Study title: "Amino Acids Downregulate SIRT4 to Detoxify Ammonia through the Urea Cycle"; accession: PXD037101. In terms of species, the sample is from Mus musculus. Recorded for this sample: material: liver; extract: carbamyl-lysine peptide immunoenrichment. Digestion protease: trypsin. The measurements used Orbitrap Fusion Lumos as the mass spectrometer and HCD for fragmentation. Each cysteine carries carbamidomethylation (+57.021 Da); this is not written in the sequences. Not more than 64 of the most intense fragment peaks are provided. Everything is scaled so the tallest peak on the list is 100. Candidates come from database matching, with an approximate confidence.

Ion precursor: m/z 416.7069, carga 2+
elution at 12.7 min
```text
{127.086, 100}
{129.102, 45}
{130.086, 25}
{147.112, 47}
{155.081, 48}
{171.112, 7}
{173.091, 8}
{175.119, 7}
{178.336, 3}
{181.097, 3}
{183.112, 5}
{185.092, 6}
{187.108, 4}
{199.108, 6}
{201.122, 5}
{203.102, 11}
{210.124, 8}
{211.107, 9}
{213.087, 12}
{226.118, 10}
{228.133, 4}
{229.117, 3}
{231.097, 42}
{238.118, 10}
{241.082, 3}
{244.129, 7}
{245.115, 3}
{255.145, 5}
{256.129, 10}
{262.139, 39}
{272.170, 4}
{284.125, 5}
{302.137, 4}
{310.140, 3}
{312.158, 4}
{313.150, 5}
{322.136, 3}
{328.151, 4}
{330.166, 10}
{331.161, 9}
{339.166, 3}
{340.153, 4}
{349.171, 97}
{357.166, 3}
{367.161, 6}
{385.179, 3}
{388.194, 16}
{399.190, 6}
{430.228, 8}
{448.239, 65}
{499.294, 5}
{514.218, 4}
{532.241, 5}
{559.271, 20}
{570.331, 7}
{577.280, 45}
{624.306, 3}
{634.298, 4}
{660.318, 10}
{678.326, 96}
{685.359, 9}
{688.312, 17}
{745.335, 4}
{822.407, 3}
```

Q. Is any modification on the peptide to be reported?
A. No.

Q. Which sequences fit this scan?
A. GPTEVSDK
P(correct): 99%

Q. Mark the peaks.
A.
a2	127.086
y1-H2O	129.102
y1-NH3	130.086
y1	147.112
b2	155.081
int. PT-CO	171.112
int. PT-H2O	181.097
int. VS	187.108
int. PT	199.108
int. EV-CO	201.122
int. TE-CO	203.102
int. EV-H2O	211.107
int. TE-H2O	213.087
a3	228.133
int. EV	229.117
int. TE	231.097
b3-H2O	238.118
y2-H2O	244.129
y2-NH3	245.115
b3	256.129
y2	262.139
int. PTE-H2O	310.140
int. PTE	328.151
int. TEV	330.166
y3-H2O	331.161
y3	349.171
b4-H2O	367.161
y7^2	388.194
y4-H2O	430.228
y4	448.239
y5-H2O	559.271
y5	577.280
y6-H2O	660.318
y6	678.326

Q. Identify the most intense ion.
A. m/z 127.086 is a2: the first 2 residues (GP), charge 1+, minus CO.

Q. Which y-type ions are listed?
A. y1, y2, y3, y4, y5, y6 and y7.